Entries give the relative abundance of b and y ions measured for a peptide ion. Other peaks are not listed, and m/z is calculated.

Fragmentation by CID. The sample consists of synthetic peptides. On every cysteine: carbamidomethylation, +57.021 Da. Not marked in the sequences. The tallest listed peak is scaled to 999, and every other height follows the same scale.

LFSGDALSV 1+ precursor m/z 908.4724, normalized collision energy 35
389.2395 20 y4
504.2664 20 y5
520.2402 140 b5
561.2878 30 y6
591.2773 280 b6
648.3199 150 y7
704.3614 999 b7
791.3934 490 b8
795.3883 10 y8

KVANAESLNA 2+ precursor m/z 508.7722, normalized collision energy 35
204.0979 200 y2
228.1707 40 b2
299.2078 70 b3
317.1819 30 y3
404.2140 110 y4
407.2269 60 b8(2+)
413.2507 60 b4
464.2484 999 b9(2+)
484.2878 150 b5
533.2566 80 y5
604.2937 70 y6
613.3304 250 b6
700.3624 130 b7
718.3366 70 y7
789.3737 40 y8
813.4465 649 b8
888.4421 10 y9
927.4894 20 b9

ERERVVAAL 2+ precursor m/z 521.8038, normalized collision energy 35
203.1390 50 y2
274.1761 20 y3
286.1510 70 b2
335.6852 30 b5(2+)
373.2445 20 y4
385.2194 60 b6(2+)
415.1936 70 b3
420.7379 130 b7(2+)
456.2565 320 b8(2+)
457.2825 999 y8(2+)
472.3130 30 y5
571.2947 20 b4
628.4141 120 y6
757.4567 90 y7

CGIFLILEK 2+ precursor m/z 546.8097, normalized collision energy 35
218.0594 130 b2
276.1554 60 y2
331.1435 559 b3
389.2395 180 y3
438.2837 20 y7(2+)
478.2119 60 b4
502.3235 210 y4
591.2960 70 b5
615.4076 250 y5
704.3800 90 b6
762.4760 999 y6
817.4641 60 b7
875.5601 190 y7
932.5815 50 y8
946.5067 50 b8

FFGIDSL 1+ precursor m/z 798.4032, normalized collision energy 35
295.1441 260 b2
334.1609 50 y3
352.1656 519 b3
447.2449 50 y4
465.2496 420 b4
504.2664 270 y5
580.2766 999 b5
651.3348 60 y6
667.3086 659 b6

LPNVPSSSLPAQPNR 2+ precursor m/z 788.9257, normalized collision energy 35
325.1870 40 b3
386.2146 90 y3
424.2554 170 b4
577.3016 50 y11(2+)
585.3104 20 y5
626.8359 20 y12(2+)
682.3631 260 y6
683.8573 60 y13(2+)
732.3837 110 y14(2+)
795.4471 20 y7
882.4792 30 y8
895.4883 80 b9
969.5112 30 y9
1056.5432 40 y10
1153.5961 999 y11
1191.6368 70 b12
1252.6644 30 y12
1366.7074 30 y13

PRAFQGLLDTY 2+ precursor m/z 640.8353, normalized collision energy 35
182.0812 30 y1
254.1611 40 b2
283.1288 290 y2
325.1983 20 b3
329.1770 20 b6(2+)
385.7190 80 b7(2+)
398.1558 70 y3
442.2610 80 b8(2+)
472.2667 110 b4
499.7745 609 b9(2+)
511.2399 90 y4
550.2984 999 b10(2+)
592.3090 10 y10(2+)
600.3253 290 b5
624.3239 70 y5
657.3467 70 b6
681.3454 60 y6
770.4308 569 b7
809.4039 50 y7
883.5148 669 b8
956.4724 10 y8
998.5418 500 b9
1027.5095 20 y9
1099.5895 100 b10

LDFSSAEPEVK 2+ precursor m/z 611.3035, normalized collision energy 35
229.1183 160 b2
246.1812 80 y2
375.2238 30 y3
376.1867 160 b3
463.2187 160 b4
472.2766 999 y4
497.2480 549 y9(2+)
550.2507 130 b5
554.7615 20 y10(2+)
601.3192 350 y5
621.2878 100 b6
672.3563 519 y6
750.3304 450 b7
759.3883 659 y7
846.4203 589 y8
847.3832 250 b8
976.4258 80 b9
993.4888 470 y9
1075.4943 180 b10
1108.5157 60 y10

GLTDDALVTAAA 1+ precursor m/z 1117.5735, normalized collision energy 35
545.3293 10 y6
573.2515 10 b6
686.3356 80 b7
785.4039 320 b8
846.4203 20 y9
886.4517 130 b9
947.4680 20 y10
957.4888 549 b10
1028.5259 999 b11
1060.5521 20 y11

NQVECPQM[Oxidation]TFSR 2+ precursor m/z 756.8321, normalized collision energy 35
243.1088 210 b2
262.1510 99 y2
342.1772 321 b3
393.1842 12 y6(2+)
409.2194 136 y3
441.7105 37 y7(2+)
471.2198 321 b4
510.2671 160 y4
521.7259 62 y8(2+)
586.2472 148 y9(2+)
631.2504 284 b5
635.7814 148 y10(2+)
657.3025 136 y5
699.8107 136 y11(2+)
728.3032 210 b6
785.3610 37 y6
856.3618 62 b7
882.4138 913 y7
1003.3972 99 b8
1042.4445 999 y8
1104.4448 49 b9
1171.4871 703 y9
1251.5133 86 b10
1270.5554 444 y10
1338.5453 37 b11